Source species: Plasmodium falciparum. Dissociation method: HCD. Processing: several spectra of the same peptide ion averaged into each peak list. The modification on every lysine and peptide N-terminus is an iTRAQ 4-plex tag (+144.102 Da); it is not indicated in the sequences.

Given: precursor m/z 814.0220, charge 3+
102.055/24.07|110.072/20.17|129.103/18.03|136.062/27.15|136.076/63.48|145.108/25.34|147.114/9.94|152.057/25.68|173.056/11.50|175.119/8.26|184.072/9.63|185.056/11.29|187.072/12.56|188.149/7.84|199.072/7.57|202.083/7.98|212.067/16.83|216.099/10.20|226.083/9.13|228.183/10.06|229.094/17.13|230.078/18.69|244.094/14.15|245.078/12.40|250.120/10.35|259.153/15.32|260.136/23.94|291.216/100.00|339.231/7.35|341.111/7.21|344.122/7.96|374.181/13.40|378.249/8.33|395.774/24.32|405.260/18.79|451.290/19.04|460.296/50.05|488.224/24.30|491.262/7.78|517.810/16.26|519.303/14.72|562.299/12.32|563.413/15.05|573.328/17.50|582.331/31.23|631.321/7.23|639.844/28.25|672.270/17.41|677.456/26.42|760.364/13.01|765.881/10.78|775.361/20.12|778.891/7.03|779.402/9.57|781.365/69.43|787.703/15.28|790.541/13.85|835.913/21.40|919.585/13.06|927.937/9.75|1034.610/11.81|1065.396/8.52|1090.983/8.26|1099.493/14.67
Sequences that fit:
#1 DNNS(ph)DNYDDEDELNKK	very strong
Mods: phosphorylation on S4; Formula: C88[13C]9H151N25[15N]3O43P; Explained intensity: 63%
Fragment matches:
y1 291.216
y2 563.413
y3 677.456
y3++ 339.231
y4 790.541
y4++ 395.774
y5 919.585
y5++ 460.296
y6 1034.610
y6++ 517.810
y7++ 582.331
y8++ 639.844
y10++ 778.891
y11++ 835.913
b1 260.136
b2 374.181
b3 488.224
y5-H2O++ 451.290
y7-H2O++ 573.328
y13-H3PO4++ 927.937
b5-H3PO4 672.270
precursor-H3PO4+++ 781.365
internal-DN-CO 202.083
internal-NN 229.094
internal-DN 230.078
internal-DE 245.078
E immonium 102.055
Y immonium 136.076
tag ion 145.108
y10++ 13C 779.402